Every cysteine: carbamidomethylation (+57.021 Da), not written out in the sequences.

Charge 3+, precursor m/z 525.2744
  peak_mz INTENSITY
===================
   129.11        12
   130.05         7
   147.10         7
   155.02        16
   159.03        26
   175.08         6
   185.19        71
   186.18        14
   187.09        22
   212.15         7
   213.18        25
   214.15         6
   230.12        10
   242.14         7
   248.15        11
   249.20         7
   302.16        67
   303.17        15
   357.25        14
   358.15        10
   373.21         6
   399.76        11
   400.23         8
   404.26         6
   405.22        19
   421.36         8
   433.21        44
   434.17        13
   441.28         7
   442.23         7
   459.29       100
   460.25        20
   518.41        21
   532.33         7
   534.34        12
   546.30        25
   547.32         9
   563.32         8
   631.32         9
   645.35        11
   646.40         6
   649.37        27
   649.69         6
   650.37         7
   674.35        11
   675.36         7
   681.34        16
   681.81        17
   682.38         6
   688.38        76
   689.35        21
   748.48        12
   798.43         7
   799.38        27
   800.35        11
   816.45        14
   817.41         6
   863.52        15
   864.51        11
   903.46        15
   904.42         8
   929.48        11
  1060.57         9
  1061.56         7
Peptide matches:
1) VIPGFMIQGGDPNTK 0.99
Calculated mass: 1572.7970 Da; Explained intensity: 44%; Backbone bonds with an ion: 9 of 14; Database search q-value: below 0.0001; Protein's organism: Nitrosopumilus maritimus; Residues the ladder does not order: V1-I2, P3-F5, G10-D11, P12-N13
Assignments: 147.10 is y1 | 248.15 is y2 | 459.29 is y4 | 631.32 is y6 | 688.38 is y7 | 816.45 is y8 | 929.48 is y9 | 1060.57 is y10 | 681.81 is y13++ | 213.18 is b2 | 645.35 is b6 | 129.11 is y1-H2O | 441.28 is y4-H2O | 442.23 is y4-NH3 | 798.43 is y8-H2O | 185.19 is a2 | 230.12 is y2-H2O or y4++ | 460.25 is y4 13C | 646.40 is b6 13C | 689.35 is y7 13C | 817.41 is y8 13C | 1061.56 is y10 13C

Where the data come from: This one is from Nitrosopumilus maritimus SCM1. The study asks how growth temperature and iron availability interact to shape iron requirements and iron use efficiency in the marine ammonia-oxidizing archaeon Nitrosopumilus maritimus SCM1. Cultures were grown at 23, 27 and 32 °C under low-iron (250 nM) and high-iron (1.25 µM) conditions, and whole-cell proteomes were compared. The sample: strain: SCM1; material: whole cells; medium: trace metal clean medium with 1 mM ammonia. Cleavage enzyme: trypsin. The spectra were recorded on Orbitrap Fusion. Fragments were measured at unit resolution, so match them within 0.5 m/z.